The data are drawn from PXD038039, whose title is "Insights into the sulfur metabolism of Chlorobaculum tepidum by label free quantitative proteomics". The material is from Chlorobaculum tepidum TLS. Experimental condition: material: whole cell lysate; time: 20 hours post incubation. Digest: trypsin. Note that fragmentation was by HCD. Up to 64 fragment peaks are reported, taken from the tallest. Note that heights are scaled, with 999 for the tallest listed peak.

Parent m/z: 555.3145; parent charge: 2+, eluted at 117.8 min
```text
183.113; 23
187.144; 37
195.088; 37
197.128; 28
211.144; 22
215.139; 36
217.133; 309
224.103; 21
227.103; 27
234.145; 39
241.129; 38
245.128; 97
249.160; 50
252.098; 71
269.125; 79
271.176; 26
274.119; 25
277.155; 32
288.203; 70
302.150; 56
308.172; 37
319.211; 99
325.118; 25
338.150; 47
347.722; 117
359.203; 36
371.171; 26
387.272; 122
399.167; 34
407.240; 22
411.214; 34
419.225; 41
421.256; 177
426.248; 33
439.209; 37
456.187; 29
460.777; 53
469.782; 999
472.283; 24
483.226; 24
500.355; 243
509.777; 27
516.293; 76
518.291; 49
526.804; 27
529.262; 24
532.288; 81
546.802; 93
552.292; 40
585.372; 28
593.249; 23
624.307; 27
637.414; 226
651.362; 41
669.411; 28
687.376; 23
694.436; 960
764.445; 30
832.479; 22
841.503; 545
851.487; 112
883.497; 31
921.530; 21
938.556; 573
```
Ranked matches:
1. GNPFGHLVLR - 99%
Molecular formula: C51H80N16O12
Precursor error: +0.3 ppm
Share of listed intensity explained: 82%
Bond coverage: 8 of 9
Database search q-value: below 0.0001
Observed mass: 1108.614 Da
Assignments: 288.203 = y2 +LR | 387.272 = y3 +V | 500.355 = y4 +L | 637.414 = y5 +H | 319.211 = y5^2 | 694.436 = y6 +G | 347.722 = y6^2 | 841.503 = y7 +F | 421.256 = y7^2 | 938.556 = y8 +P | 469.782 = y8^2 | 526.804 = y9^2 +N | 269.125 = b3 +GNP | 271.176 = y2-NH3 | 921.530 = y8-NH3 | 518.291 = y9-NH3^2 | 252.098 = b3-NH3 | 399.167 = b4-NH3 | 456.187 = b5-NH3 | 593.249 = b6-NH3 | 241.129 = a3 | 546.802 = prec-NH3^2 | 195.088 = int. GH | 217.133 = int. PF-CO | 245.128 = int. PF | 302.150 = int. PFG | 308.172 = int. GHL | 407.240 = int. GHLV | 439.209 = int. PFGH | 552.292 = int. PFGHL | 651.362 = int. PFGHLV